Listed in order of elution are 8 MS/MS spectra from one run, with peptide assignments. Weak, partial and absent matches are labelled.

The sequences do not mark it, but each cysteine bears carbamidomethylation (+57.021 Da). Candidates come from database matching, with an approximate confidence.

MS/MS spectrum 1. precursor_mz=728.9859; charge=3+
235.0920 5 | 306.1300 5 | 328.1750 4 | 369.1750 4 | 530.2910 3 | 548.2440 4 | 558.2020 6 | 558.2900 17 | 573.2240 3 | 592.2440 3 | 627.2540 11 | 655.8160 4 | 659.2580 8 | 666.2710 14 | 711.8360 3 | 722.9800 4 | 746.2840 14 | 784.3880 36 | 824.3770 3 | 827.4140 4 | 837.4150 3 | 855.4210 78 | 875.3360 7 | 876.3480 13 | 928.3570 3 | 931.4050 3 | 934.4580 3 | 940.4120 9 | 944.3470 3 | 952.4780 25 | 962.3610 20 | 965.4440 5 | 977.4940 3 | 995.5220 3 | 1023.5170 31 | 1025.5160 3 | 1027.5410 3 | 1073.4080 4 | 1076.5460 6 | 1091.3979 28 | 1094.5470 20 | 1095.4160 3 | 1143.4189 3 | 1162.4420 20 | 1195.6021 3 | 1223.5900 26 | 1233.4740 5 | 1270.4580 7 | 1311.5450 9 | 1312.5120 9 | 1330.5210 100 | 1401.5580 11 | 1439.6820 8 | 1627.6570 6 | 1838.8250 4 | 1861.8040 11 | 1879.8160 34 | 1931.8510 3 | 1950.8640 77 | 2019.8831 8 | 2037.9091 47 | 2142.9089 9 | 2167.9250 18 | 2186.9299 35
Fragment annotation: 235.0920 y2 | 306.1300 y3 | 328.1750 b7^2+ | 369.1750 b4-NH3 | 530.2910 a6 | 558.2020 y5 | 558.2900 b6 | 655.8160 b14^2+ | 659.2580 y6 | 711.8360 b15-NH3^2+ | 722.9800 precursor-H2O^3+ | 746.2840 y7 | 784.3880 b8 | 837.4150 b9-H2O | 855.4210 b9 | 875.3360 y8 | 931.4050 b19-H2O^2+ | 934.4580 b10-H2O | 940.4120 b19^2+ | 944.3470 y9-H2O | 952.4780 b10 | 962.3610 y9 | 995.5220 a11 | 1023.5170 b11 | 1073.4080 y10-H2O | 1076.5460 b12-H2O | 1091.3979 y10 | 1094.5470 b12 | 1162.4420 y11 | 1195.6021 a13 | 1223.5900 b13 | 1233.4740 y12 | 1312.5120 y13-H2O | 1330.5210 y13 | 1401.5580 y14 | 1439.6820 b15 | 1627.6570 y16 | 1861.8040 b19-H2O | 1879.8160 b19 | 1950.8640 b20 | 2019.8831 b21-H2O | 2037.9091 b21
Top candidate: KAEGTAPEAPAAESESTTEASE plus a sodium ion in place of a proton (+21.982 Da), site not determined
Probability correct: 90%
Alternatives: -
Protein's organism: Flavobacterium johnsoniae
Observed mass: 2183.936 Da

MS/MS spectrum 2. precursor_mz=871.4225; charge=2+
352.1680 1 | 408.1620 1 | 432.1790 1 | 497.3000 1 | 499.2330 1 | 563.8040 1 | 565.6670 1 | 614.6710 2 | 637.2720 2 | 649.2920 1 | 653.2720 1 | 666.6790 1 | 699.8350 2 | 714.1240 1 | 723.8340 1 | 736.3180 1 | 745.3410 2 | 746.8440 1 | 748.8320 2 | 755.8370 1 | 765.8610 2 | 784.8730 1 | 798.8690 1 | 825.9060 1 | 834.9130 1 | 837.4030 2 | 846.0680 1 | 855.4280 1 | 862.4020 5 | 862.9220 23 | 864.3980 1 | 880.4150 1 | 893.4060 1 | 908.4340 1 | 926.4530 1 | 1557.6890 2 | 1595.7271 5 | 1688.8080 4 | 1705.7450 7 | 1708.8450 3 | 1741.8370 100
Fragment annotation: 649.2920 b12^2+ | 745.3410 b7 | 748.8320 b15^2+ | 837.4030 y8-H2O | 855.4280 y8 | 862.4020 precursor-H2O^2+ | 862.9220 precursor-NH3^2+ | 908.4340 y9-H2O | 926.4530 y9 | 1557.6890 y15 | 1595.7271 b16 | 1741.8370 precursor
Top candidate: LASECLAAAKEEGAAVK with an aluminium ion in place of three protons (+23.958 Da); the site is not settled
Probability correct: 40%
Alternatives: -
Observed mass: 1740.830 Da

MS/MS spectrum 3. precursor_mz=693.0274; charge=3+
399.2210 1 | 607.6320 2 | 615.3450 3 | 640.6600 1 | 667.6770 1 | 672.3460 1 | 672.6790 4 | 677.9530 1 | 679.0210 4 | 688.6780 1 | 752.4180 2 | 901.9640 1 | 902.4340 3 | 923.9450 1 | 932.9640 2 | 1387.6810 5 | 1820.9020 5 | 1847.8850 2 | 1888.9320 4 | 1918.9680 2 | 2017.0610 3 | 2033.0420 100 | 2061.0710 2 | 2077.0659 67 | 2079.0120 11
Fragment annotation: 399.2210 b4 | 615.3450 y6 | 752.4180 y7 | 923.9450 y18-H2O^2+ | 932.9640 y18^2+ | 1847.8850 y18-NH3 | 2077.0659 precursor
Top candidate: IVGETGGKDFIIAHPSANVK, carrying an aluminium ion in place of three protons (+23.958 Da) at an undetermined site
Probability correct: 40%
Alternatives: -
Observed mass: 2076.060 Da

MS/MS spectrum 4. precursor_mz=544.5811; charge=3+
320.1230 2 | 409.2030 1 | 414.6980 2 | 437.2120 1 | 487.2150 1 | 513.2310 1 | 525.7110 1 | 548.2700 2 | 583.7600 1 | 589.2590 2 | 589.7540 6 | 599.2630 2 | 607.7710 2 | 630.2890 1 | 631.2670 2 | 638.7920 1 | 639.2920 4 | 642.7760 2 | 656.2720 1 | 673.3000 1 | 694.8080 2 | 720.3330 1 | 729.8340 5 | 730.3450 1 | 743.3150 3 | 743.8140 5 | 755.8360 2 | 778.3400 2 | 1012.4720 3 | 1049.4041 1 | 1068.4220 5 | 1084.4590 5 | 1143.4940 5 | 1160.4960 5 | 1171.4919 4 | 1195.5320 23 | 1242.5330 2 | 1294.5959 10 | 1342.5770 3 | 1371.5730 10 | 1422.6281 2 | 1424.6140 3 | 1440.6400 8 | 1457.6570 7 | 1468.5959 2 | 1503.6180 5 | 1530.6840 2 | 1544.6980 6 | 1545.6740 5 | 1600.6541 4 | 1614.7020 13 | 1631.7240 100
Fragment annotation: 320.1230 b3-H2O | 548.2700 y5 | 589.2590 y11-H2O^2+ | 589.7540 y11-NH3^2+ | 638.7920 y12-H2O^2+ | 639.2920 y12-NH3^2+ | 720.3330 y13-H2O^2+ | 1084.4590 b10 | 1143.4940 a11 | 1171.4919 b11 | 1195.5320 y11 | 1242.5330 b12 | 1294.5959 y12 | 1371.5730 b13 | 1440.6400 y13-NH3 | 1457.6570 y13 | 1468.5959 b14-NH3 | 1544.6980 y14 | 1631.7240 precursor
Top candidate: SSYVPLVANDSAENK with a potassium ion in place of a proton (+37.956 Da) (unlocalised)
Probability correct: 90%
Alternatives: -
Protein's organism: Flavobacterium johnsoniae
Observed mass: 1630.721 Da

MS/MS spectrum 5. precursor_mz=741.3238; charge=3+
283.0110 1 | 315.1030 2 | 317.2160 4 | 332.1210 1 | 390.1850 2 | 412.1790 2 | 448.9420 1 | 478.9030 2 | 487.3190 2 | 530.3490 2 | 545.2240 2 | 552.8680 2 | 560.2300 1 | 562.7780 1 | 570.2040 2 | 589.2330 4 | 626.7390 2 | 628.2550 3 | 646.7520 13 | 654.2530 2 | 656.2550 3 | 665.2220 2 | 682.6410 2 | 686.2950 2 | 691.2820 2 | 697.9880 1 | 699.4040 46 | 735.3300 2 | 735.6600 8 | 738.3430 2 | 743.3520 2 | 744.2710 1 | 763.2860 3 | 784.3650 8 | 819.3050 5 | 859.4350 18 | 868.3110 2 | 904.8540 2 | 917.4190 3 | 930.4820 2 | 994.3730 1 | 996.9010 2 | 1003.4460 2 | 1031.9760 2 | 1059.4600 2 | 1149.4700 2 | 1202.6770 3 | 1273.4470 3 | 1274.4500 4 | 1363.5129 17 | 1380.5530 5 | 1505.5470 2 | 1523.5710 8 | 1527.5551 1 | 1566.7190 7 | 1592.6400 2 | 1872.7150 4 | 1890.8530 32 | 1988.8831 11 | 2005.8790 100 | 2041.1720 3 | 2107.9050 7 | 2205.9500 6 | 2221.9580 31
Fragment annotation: 317.2160 y3 | 487.3190 y5 | 589.2330 b11^2+ | 628.2550 a7 | 646.7520 b12^2+ | 656.2550 b7 | 699.4040 y7 | 735.3300 precursor-H2O^3+ | 735.6600 precursor-NH3^3+ | 819.3050 b8 | 859.4350 y8 | 868.3110 b16^2+ | 917.4190 y17^2+ | 930.4820 y9 | 1003.4460 y19^2+ | 1363.5129 b13 | 1505.5470 b14-H2O | 1523.5710 b14 | 1566.7190 y14 | 1890.8530 y18 | 1988.8831 y19-NH3 | 2005.8790 y19 | 2221.9580 precursor
Top candidate: DTDGD(-h2o)GIYDKDDACPDVAGLK
Probability correct: 75%
Alternatives: -
Observed mass: 2220.950 Da

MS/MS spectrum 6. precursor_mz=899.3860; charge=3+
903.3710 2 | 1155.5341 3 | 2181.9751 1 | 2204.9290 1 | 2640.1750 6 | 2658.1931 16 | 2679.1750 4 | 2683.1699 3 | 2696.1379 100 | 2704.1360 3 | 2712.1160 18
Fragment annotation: 1155.5341 y11 | 2204.9290 b21 | 2696.1379 precursor
Top candidate: LGGSYFNQTASTEFPTVGGHDAMDR and a calcium ion in place of two protons (+37.947 Da), position not fixed by the fragments
Probability correct: 40%
Alternatives: -
Observed mass: 2695.136 Da

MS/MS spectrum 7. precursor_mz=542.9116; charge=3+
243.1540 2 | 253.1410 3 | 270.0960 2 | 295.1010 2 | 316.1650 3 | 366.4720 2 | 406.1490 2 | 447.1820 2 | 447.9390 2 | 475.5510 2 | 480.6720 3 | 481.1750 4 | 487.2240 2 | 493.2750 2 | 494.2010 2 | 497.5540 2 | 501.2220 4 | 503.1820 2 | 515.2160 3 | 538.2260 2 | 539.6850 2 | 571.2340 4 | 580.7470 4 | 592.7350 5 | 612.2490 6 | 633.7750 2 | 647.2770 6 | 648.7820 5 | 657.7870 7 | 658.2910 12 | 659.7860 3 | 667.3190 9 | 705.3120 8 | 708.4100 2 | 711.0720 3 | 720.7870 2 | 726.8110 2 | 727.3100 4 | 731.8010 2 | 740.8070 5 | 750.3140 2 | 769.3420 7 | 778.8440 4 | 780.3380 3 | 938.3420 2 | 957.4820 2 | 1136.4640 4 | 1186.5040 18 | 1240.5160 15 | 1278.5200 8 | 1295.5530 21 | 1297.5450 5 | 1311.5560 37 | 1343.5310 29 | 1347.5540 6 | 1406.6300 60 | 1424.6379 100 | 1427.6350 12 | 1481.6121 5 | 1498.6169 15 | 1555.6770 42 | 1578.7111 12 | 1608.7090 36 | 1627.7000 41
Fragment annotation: none
Top candidate: not identified
Observed mass: 1625.713 Da

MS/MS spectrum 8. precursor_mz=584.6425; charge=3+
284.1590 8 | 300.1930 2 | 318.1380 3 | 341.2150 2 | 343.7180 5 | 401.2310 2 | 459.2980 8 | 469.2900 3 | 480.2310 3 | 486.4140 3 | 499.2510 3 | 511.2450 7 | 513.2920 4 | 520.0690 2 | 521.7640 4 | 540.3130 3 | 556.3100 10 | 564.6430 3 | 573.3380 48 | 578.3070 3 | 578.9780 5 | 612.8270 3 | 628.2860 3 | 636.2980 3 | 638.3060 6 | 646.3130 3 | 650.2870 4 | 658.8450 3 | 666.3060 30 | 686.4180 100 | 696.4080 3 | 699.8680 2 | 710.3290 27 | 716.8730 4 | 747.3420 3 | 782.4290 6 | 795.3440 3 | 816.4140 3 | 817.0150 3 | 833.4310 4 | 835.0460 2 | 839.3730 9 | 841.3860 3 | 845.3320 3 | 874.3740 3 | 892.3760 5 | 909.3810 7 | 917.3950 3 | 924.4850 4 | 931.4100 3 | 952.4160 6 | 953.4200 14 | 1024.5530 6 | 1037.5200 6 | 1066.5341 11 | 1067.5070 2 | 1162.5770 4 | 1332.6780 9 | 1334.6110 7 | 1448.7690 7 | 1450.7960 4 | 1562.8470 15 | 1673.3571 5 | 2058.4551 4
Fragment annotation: 284.1590 b3-H2O | 300.1930 SLV internal | 343.7180 y6^2+ | 459.2980 y4 | 513.2920 y9-NH3^2+ | 556.3100 y5-NH3 | 573.3380 y5 | 578.9780 precursor-NH3^3+ | 686.4180 y6 | 710.3290 b7 | 716.8730 y13-H2O^2+ | 782.4290 y14^2+ | 839.3730 b8 | 953.4200 b9 | 1162.5770 b11-NH3
Top candidate: TSLVEGVENILNLQAK, carrying an aluminium ion in place of three protons (+23.958 Da) at an undetermined site
Probability correct: 40%
Alternatives: -
Observed mass: 1750.906 Da

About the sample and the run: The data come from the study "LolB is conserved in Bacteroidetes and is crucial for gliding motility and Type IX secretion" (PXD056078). Taxonomy: Flavobacterium johnsoniae. The proteins were cleaved with trypsin. Mass spectrometer used: timsTOF Pro.